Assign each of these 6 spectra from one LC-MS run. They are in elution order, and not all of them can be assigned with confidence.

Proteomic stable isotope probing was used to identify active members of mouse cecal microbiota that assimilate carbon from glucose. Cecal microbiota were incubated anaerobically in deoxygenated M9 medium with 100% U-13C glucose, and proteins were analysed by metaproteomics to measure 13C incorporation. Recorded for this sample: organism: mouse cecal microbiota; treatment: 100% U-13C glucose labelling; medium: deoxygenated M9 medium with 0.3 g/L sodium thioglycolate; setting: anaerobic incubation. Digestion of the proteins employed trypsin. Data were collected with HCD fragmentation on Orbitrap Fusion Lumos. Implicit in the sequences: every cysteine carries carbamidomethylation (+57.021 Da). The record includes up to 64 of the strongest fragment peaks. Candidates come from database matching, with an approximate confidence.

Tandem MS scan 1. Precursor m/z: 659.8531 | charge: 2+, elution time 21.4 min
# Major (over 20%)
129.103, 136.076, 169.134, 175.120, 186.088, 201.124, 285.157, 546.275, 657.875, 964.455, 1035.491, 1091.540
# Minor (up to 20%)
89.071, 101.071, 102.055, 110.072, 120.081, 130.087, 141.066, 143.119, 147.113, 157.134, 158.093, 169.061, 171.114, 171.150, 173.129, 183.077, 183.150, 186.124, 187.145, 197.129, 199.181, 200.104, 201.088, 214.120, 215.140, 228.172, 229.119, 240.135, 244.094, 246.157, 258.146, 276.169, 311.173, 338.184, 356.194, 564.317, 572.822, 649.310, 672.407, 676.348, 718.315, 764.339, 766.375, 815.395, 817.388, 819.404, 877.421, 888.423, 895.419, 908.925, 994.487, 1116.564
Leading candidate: VKPVESDEFIR
How sure: 95%
Mass error: -0.9 ppm; Matched intensity: 19%; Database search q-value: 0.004
Assigned peaks:
y1	175.12
y4	564.32
y6	766.38
y7	895.42
y8	994.49
y9	1091.54
y9^2+	546.28
b2	228.17
y1-NH3	158.09
imm(E)	102.06
imm(F)	120.08

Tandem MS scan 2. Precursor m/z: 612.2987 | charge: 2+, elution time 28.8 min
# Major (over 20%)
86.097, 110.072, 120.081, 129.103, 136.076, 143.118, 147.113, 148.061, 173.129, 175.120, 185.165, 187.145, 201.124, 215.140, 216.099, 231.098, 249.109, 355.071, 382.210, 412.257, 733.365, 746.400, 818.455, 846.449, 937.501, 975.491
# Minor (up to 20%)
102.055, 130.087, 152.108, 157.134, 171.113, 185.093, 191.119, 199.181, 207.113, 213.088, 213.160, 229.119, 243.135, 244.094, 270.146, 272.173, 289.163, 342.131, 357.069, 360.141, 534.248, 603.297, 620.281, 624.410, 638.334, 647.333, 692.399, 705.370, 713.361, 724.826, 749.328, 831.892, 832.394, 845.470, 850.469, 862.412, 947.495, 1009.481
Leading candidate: REGGYGLIETE
How sure: 90%
Mass error: -0.1 ppm; Matched intensity: 40%; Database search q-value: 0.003
Assigned peaks:
y1	148.06
y2	249.11
b6	620.28
b7	733.37
b8	846.45
b9	975.49
y2-H2O	231.10
y3-H2O	360.14
a7	705.37
a8	818.46
a9	947.50
precursor-H2O^2+	603.30
int(EGG)	244.09
imm(L/I)	86.10
imm(E)	102.06
imm(Y)	136.08

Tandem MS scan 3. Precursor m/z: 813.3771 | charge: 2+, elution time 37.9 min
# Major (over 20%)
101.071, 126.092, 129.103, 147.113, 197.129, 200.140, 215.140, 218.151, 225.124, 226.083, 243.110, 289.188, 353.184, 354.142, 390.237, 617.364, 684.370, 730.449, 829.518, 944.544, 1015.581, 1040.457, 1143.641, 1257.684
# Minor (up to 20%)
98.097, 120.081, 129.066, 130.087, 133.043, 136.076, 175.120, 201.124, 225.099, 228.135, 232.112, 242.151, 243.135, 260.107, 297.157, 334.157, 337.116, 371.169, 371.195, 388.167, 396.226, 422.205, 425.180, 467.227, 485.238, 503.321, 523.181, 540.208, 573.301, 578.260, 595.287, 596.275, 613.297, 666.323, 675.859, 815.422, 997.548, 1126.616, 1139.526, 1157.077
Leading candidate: NLCVVGDDDQSIYK
How sure: 40%
Lower-ranked matches: NICVVGDDDQSIYK (40%)
Assigned peaks for the leading candidate:
y1	147.11
y9	1040.46
y10	1139.53
b2	228.14
b3	388.17
y1-H2O	129.10
y1-NH3	130.09
a2	200.14
imm(Q)	101.07
imm(C(cam))	133.04
imm(Y)	136.08

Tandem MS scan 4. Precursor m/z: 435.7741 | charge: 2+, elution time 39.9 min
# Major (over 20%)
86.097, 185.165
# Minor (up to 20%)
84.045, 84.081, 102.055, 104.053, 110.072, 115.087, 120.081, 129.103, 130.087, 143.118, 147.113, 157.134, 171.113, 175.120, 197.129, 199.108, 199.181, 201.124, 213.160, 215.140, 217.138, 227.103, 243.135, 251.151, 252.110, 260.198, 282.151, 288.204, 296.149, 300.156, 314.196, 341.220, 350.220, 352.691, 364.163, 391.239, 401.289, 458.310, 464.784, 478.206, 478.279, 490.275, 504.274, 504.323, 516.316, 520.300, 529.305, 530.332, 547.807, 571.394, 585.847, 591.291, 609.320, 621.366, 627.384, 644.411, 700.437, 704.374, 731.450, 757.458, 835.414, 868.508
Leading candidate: IGELGILR
How sure: 95%
Mass error: +0.2 ppm; Matched intensity: 35%; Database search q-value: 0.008
Assigned peaks:
y1	175.12
y2	288.20
y3	401.29
y4	458.31
y5	571.39
y6	700.44
y7	757.46
b2	171.11
b3	300.16
a2	143.12
imm(E-H2O)	84.05
imm(L/I)	86.10
imm(E)	102.06
Another precursor seems to contribute: VLPEHNLLMIK (3+), giving y1 147.11, b2 213.16, y2 260.20, y3 391.24, y4 504.32, y6 731.45, y7 868.51

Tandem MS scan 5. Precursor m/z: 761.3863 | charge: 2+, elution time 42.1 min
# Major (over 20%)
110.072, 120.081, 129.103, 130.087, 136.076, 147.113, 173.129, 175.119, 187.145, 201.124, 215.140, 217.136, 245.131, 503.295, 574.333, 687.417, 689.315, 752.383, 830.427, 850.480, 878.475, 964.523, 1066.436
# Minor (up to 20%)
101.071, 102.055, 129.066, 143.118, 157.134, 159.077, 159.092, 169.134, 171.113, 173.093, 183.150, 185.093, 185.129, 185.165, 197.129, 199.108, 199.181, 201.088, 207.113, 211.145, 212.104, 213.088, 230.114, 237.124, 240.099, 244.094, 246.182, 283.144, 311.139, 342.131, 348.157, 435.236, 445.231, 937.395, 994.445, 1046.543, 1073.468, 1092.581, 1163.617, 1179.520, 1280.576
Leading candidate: no peptide assigned

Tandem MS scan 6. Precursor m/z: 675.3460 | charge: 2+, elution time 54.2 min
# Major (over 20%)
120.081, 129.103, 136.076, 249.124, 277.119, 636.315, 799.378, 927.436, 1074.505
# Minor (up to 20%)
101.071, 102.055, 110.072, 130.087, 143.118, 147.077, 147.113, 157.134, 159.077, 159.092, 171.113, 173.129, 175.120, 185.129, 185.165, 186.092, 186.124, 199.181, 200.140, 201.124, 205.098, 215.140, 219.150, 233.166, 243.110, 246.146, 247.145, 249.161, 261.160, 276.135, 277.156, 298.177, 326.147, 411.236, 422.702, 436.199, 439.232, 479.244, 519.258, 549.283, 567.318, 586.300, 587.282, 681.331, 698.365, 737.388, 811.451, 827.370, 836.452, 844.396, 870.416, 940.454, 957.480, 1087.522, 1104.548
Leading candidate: no peptide assigned
Some peaks fit a peptide that may have been co-isolated: FEFGAYSLTCR (2+), giving y1 175.12, b2 277.12, y3 436.20, y4 549.28, y5 636.32, y6 799.38, y7 870.42, y8 927.44, y9 1074.51